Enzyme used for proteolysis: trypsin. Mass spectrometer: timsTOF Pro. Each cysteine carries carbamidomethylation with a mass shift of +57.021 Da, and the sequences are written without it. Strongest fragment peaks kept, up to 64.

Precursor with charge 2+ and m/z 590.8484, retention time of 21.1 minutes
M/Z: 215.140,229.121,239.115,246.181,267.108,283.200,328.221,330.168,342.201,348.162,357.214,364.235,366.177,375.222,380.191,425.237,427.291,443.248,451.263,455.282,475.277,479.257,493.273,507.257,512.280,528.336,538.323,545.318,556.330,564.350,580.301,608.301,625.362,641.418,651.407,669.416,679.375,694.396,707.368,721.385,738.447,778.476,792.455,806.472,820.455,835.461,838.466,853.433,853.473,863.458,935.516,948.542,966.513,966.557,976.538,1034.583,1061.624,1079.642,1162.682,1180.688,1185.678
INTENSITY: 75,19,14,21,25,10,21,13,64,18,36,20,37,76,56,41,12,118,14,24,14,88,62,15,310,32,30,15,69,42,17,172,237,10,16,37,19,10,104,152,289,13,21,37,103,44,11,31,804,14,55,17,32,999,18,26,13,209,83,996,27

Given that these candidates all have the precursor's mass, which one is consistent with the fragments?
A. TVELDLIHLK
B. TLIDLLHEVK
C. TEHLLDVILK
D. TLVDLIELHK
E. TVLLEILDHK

Pick B, TLIDLLHEVK.

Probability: 0.99
Explained peaks: 246.181 y2; 375.222 y3; 512.280 y4; 625.362 y5; 738.447 y6; 853.473 y7; 966.557 y8; 1079.642 y9; 215.140 b2; 328.221 b3; 443.248 b4; 556.330 b5; 669.416 b6; 806.472 b7; 935.516 b8; 1034.583 b9; 357.214 y3-H2O; 835.461 y7-H2O; 948.542 y8-H2O; 1061.624 y9-H2O; 425.237 b4-H2O; 538.323 b5-H2O; 651.407 b6-H2O; 528.336 a5; 641.418 a6; 778.476 a7; 1180.688 prec; 267.108 internal-HE; 342.201 internal-LID; 364.235 internal-LLH; 366.177 internal-HEV; 380.191 internal-LHE; 455.282 internal-LIDL; 479.257 internal-DLLH; 493.273 internal-LLHE